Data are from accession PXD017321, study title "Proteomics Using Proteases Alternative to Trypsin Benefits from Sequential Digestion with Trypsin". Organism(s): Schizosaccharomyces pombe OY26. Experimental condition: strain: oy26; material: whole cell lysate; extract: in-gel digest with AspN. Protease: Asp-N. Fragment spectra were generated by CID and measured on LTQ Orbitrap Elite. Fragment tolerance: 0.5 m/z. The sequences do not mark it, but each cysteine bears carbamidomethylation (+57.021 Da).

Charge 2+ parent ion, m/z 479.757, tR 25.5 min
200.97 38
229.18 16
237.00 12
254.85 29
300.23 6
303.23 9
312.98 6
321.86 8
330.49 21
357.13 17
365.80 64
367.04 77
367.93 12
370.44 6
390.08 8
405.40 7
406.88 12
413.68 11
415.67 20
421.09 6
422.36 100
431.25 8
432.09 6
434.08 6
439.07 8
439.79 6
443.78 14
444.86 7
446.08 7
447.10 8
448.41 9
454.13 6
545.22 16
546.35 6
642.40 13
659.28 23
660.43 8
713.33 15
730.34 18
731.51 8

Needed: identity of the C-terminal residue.
Glutamine, i.e. Q.

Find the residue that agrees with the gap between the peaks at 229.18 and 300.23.
The match is alanine (A): gap 71.05, residue mass 71.04.

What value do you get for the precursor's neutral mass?
Computed: 957.499 Da. Method: (m/z − 1.00728) × 2.

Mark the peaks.
303.23 is y2, 431.25 is y3, 545.22 is y4, 659.28 is y5, 330.49 is y5^2+, 730.34 is y6, 365.80 is y6^2+, 422.36 is y7^2+, 229.18 is b2, 300.23 is b3, 406.88 is b7^2+, 642.40 is y5-17, 713.33 is y6-17, 200.97 is a2, 546.35 is y4 13C, 660.43 is y5 13C, 731.51 is y6 13C

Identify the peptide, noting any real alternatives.
DLANNKRQ (confident)

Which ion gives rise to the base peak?
At m/z 422.36 the ion is y7^2+, which denotes the last 7 residues (LANNKRQ), charge 2+.

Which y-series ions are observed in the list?
y2, y3, y4, y5, y6 and y7.